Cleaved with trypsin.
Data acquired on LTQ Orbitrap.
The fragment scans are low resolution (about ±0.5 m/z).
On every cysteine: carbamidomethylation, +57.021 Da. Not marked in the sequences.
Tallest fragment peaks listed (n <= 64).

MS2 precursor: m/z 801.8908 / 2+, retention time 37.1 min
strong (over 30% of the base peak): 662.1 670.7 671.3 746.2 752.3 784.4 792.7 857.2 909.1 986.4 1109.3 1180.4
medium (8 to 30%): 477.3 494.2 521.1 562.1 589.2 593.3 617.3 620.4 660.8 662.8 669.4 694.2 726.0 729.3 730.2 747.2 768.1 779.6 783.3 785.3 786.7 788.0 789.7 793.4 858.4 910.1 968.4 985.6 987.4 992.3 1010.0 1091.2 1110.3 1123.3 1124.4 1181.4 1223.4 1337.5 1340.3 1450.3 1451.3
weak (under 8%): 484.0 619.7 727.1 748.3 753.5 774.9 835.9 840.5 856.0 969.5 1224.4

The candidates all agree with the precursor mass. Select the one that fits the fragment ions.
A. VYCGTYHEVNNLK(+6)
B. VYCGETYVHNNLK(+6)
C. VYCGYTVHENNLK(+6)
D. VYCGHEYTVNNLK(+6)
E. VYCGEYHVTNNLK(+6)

D fits best. Ion types: b and y; matched: 15 for A, 14 for B, 13 for C, 21 for D and 15 for E.

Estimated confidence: 0.99
Fragment assignments: 670.7 [y_11^2+] | 857.2 [y_7] | 752.3 [y_12^2+] | 746.2 [b_6] | 1180.4 [y_10] | 792.7 [p-H2O^2+] | 986.4 [y_8] | 909.1 [b_7] | 1109.3 [b_9] | 694.2 [y_6] | 617.3 [b_5] | 1450.3 [b_12] | 1091.2 [b_9-H2O] | 1340.3 [y_11] | 562.1 [y_9^2+] | 593.3 [y_5] | 1010.0 [b_8] | 1123.3 [y_9] | 747.2 [b_6 13C] | 1110.3 [b_9 13C] | 987.4 [y_8 13C] | 910.1 [b_7 13C] | 494.2 [y_4] | 1181.4 [y_10 13C] | 1223.4 [b_10] | 1124.4 [y_9 13C] | 1451.3 [b_12 13C] | 992.3 [b_8-H2O] | 1224.4 [b_10 13C]